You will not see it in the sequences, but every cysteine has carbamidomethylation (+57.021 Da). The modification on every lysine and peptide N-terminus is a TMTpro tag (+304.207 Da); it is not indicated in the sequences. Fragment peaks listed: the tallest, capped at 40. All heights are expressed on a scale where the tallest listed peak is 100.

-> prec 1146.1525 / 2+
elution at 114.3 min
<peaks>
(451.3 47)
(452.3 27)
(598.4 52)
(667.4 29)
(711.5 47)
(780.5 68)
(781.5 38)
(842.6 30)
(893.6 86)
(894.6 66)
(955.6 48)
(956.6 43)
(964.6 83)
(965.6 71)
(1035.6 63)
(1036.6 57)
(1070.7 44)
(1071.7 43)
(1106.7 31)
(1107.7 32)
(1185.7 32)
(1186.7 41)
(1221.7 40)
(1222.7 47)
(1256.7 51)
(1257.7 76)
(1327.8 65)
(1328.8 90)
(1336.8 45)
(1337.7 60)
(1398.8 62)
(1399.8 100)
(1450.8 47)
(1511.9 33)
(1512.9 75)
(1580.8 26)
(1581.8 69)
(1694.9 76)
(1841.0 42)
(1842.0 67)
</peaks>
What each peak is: [(451.3, "y1"), (598.4, "y2"), (711.5, "y3"), (842.6, "y4"), (955.6, "y5"), (1070.7, "y6"), (1185.7, "y7"), (1256.7, "y8"), (1327.8, "y9"), (1398.8, "y10"), (1511.9, "y11"), (452.3, "b1"), (667.4, "b3"), (780.5, "b4"), (893.6, "b5"), (964.6, "b6"), (1035.6, "b7"), (1106.7, "b8"), (1221.7, "b9"), (1336.8, "b10"), (1580.8, "b12"), (1841.0, "b14"), (781.5, "b4 isotope")]
First choice: FNTLLAAADDLMLFK
Match probability: 99%
Mods: only the fixed ones
Calculated mass: 2290.2892 Da
Explained intensity: 51%
Precursor neutral mass: 2290.290 Da
Residues whose order the peaks leave open: N2-T3

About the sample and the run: Sample from Streptomyces formicae. Sample details: material: whole-cell biomass; medium: SFM agar; time: 5 days growth. Digestion enzyme: trypsin. Instrument used: Orbitrap Eclipse. Fragmentation used: CID. Fragments were measured at unit resolution, so match them within 0.5 m/z.